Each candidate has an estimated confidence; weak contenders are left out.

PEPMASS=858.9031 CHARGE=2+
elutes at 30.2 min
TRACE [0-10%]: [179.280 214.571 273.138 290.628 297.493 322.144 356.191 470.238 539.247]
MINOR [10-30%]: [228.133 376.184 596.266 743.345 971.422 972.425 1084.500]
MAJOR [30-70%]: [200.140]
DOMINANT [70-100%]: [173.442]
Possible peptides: {"NLQNYINNFGYNDK": "99%"}
Formula: C76H109N21O25
Error: +0.8 ppm
Share of listed intensity explained: 54%
Cleavages seen: 9 of 13
Taxon: Clostridioides difficile
Stretches of unproven order: N1-L2, N12-K14
Annotation: a2 at 200.140, y5 at 596.266, y8 isotope at 972.425, y6 at 743.345, y8 at 971.422, y9 at 1084.500, b2 at 228.133, y3 at 376.184, b3 at 356.191, b4 at 470.238, y4 at 539.247

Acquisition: The sample was taken from Clostridioides difficile 630. Conditions of this sample: strain: 630; material: cell lysate; extract: RNA-bait pull-down eluate (streptavidin beads). enzyme=trypsin. Measured on Orbitrap Fusion (HCD).